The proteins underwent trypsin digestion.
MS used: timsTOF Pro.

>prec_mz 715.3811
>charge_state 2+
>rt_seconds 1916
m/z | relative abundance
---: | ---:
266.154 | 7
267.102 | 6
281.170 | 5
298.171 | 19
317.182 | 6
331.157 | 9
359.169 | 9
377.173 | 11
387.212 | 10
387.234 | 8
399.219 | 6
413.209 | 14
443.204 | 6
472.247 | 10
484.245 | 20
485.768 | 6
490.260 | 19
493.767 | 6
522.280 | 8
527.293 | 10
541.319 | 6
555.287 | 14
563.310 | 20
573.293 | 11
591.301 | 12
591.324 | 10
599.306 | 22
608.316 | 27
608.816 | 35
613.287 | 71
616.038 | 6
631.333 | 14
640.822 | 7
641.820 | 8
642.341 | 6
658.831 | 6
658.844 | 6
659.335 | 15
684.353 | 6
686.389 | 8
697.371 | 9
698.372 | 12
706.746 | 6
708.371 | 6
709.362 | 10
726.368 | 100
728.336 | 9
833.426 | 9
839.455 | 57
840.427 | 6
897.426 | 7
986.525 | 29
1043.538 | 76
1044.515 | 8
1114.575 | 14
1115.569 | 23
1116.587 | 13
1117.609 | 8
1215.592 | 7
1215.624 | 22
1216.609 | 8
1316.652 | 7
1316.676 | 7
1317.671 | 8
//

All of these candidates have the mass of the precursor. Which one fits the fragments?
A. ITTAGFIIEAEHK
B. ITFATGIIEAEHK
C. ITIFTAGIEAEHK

ITTAGFIIEAEHK (A). The counts of b and y ions that match are 16 for A, 11 for B and 9 for C.

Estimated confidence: 99%
Assigned peaks:
413.209 y3 +EHK
484.245 y4 +A
613.287 y5 +E
726.368 y6 +I
839.455 y7 +I
986.525 y8 +F
493.767 y8++
1043.538 y9 +G
522.280 y9++
1114.575 y10 +A
1215.624 y11 +T
608.316 y11++
1316.676 y12 +T
658.844 y12++
591.324 b6
642.341 b12++
708.371 y6-H2O
709.362 y6-NH3
599.306 y11-H2O++
298.171 b3-H2O
573.293 b6-H2O
686.389 b7-H2O
563.310 a6
331.157 int(TTAG)
608.816 y11++ isotope
1317.671 y12 isotope